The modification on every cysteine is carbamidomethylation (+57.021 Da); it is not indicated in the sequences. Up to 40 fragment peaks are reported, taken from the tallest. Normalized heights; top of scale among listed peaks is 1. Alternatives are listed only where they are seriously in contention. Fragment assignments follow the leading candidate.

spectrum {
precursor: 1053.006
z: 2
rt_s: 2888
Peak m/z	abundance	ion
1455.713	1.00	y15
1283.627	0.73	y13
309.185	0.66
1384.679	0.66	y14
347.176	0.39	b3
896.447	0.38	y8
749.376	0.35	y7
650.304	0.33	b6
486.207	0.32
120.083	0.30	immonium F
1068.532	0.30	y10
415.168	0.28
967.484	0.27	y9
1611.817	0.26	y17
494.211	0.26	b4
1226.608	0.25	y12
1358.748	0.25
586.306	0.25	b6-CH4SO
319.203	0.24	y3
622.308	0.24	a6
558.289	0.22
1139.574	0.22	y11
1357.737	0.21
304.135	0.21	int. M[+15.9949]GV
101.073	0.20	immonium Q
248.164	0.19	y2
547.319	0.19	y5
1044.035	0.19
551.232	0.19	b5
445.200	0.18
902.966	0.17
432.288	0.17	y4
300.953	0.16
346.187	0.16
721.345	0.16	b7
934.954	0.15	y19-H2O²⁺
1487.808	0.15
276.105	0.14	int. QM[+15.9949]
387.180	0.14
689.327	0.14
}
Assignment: AFQM[+15.9949]GVATGSATAFSDDLATK (prob. 90%)
Intensity explained: 71%
Bonds covered: 16 of 20
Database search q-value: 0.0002

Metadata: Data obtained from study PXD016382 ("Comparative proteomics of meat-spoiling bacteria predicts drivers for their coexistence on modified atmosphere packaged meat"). Sample conditions: material: bacterial cells; medium: meat simulation medium; time: exponential growth phase. Protein cleavage by trypsin. Acquisition details: instrument Q Exactive HF-X, fragmentation HCD.